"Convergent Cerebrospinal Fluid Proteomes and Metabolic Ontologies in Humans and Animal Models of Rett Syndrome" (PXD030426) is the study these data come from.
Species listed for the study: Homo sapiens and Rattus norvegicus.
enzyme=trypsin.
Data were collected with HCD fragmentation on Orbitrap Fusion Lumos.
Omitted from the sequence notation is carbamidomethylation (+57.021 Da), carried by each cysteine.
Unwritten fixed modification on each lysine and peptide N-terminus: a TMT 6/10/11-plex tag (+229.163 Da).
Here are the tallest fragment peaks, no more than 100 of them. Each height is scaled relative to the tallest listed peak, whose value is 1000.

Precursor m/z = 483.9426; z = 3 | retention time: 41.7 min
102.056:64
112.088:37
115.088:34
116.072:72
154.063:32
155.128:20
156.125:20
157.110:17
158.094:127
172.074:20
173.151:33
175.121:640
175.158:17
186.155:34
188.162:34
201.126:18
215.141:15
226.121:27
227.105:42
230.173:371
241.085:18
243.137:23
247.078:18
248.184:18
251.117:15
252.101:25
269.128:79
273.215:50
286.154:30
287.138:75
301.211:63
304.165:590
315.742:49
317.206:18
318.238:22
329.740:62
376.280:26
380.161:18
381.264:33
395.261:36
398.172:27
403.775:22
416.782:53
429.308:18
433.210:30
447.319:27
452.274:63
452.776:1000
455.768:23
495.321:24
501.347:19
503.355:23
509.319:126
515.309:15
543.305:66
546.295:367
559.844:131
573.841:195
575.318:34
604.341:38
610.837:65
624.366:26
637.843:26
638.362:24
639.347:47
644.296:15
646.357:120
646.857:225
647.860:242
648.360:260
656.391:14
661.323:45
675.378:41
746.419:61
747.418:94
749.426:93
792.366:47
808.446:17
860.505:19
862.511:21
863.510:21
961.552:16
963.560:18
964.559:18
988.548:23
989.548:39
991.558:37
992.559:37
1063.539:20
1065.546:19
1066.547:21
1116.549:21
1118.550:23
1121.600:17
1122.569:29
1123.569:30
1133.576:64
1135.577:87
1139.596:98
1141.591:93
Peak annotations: {"175.121": "y(1)+ +R", "304.165": "y(2)+ +E", "433.210": "y(3)+ +E", "546.295": "y(4)+ +L", "661.323": "y(5)+ +D", "792.366": "y(6)+ +M", "575.318": "y(7)++ +K", "301.211": "b(1)+ +A", "329.740": "b(2)++ +K", "395.261": "b(3)++ +M", "452.776": "b(4)++ +D", "509.319": "b(5)++ +L", "573.841": "b(6)++ +E", "638.362": "b(7)++ +E", "157.110": "y(1)-H2O+", "158.094": "y(1)-NH3+", "286.154": "y(2)-H2O+", "287.138": "y(2)-NH3+", "644.296": "y(5)-NH3+", "273.215": "a(1)+", "215.141": "internal LE-CO", "243.137": "internal LE", "247.078": "internal MD", "604.341": "internal KMD", "102.056": "imm(E)", "112.088": "imm(R-NH3)", "230.173": "whole tag"}
Matches:
1) AKMDLEER [near certain]
PTMs: only the fixed ones
Formula: C56[13C]8H110N14[15N]2O19S
Monoisotopic mass: 1448.8063 Da
Error: -0.2 ppm
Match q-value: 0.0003